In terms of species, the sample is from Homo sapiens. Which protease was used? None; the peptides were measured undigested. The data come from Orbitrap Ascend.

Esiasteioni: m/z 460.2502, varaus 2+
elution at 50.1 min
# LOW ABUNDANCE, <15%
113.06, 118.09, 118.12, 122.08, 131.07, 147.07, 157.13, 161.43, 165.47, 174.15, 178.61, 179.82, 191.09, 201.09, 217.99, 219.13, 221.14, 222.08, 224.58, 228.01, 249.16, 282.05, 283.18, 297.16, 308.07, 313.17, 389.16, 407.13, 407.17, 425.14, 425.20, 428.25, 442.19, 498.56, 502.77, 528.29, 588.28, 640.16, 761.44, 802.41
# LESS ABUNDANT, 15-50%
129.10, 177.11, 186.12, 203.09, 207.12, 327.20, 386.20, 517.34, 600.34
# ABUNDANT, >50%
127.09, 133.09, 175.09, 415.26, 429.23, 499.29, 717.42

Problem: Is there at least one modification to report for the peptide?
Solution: None.

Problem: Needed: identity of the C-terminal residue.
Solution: The residue is valine (V).

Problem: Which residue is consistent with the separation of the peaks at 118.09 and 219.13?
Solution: The separation is 101.04, consistent with threonine (T) at residue mass 101.05.

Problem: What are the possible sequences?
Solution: AMAEGKITV (prob. 0.99)

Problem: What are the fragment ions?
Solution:
| m/z | ion |
|---|---|
| 118.09 | y1 |
| 175.09 | a2 |
| 203.09 | b2 |
| 219.13 | y2 |
| 386.20 | internal AEGK |
| 428.25 | internal EGKI |
| 517.34 | y5 |
| 588.28 | b6 |
| 717.42 | y7 |
| 802.41 | b8 |

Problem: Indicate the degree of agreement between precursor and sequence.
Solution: Error in ppm: +1.5 (calculated m/z 460.2495).

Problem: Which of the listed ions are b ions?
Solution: b2, b6 and b8.

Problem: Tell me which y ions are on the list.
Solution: y1, y2, y5 and y7.